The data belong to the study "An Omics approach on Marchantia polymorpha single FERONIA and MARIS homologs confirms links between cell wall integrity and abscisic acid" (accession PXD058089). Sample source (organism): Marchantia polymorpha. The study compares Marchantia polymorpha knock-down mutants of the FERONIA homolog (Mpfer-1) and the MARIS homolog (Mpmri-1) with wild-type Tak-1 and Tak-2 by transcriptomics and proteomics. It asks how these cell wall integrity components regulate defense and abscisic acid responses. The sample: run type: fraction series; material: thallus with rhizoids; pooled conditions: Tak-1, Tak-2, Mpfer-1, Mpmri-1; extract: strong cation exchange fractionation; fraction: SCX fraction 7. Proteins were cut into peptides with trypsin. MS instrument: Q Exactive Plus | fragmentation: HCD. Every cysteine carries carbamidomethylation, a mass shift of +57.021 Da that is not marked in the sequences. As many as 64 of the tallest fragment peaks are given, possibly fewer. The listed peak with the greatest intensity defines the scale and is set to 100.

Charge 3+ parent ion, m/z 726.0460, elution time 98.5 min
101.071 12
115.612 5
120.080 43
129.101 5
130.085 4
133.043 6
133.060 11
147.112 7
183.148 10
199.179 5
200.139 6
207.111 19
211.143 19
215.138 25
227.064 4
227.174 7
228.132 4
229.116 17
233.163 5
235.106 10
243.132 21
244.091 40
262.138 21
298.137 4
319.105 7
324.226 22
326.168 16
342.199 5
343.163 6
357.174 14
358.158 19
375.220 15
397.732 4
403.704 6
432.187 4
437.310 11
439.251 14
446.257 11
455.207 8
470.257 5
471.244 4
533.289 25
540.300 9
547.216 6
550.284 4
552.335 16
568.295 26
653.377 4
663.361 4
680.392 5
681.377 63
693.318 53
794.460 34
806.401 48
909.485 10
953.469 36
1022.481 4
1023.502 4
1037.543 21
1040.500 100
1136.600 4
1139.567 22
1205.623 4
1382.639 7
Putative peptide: LEDPLLLDQVSFLCSALDK
How sure: 99%
Modified residues: only the fixed ones
Elemental formula: C97H158N22O32S
Calculated monoisotopic mass: 2175.1133 Da
Backbone bonds with an ion: 17 of 18
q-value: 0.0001
Neutral mass: 2175.116 Da
Stretches of unproven order: L1-E2
Assigned peaks:
101.071 12 Q immonium
115.612 5 ?
120.080 43 F immonium
129.101 5 y1-18
130.085 4 y1-17
133.043 6 C(cam) immonium
133.060 11 ?
147.112 7 y1
183.148 10 PL-28 internal
199.179 5 LL-28 internal
200.139 6 QV-28 internal
207.111 19 SF-28 internal
211.143 19 PL internal
215.138 25 a2
227.064 4 ?
227.174 7 LL internal
228.132 4 QV internal
229.116 17 LD internal
233.163 5 ?
235.106 10 SF internal
243.132 21 b2
244.091 40 DQ internal
262.138 21 y2
298.137 4 ?
319.105 7 CSA internal
324.226 22 PLL internal
326.168 16 DPL internal
342.199 5 LLD internal
343.163 6 ?
357.174 14 LDQ internal
358.158 19 b3
375.220 15 y3
397.732 4 ?
403.704 6 y7^2+
432.187 4 LCSA internal
437.310 11 PLLL internal
439.251 14 DPLL internal
446.257 11 y4
455.207 8 b4
470.257 5 LLDQ internal
471.244 4 ?
533.289 25 y5
540.300 9 a5
547.216 6 ?
550.284 4 b5-18
552.335 16 PLLLD internal
568.295 26 b5
653.377 4 a6
663.361 4 b6-18
680.392 5 PLLLDQ internal
681.377 63 b6
693.318 53 y6
794.460 34 b7
806.401 48 y7
909.485 10 b8
953.469 36 y8
1022.481 4 y9-18
1023.502 4 y18-17^2+
1037.543 21 b9
1040.500 100 y9
1136.600 4 b10
1139.567 22 y10
1205.623 4 b11-18
1382.639 7 y12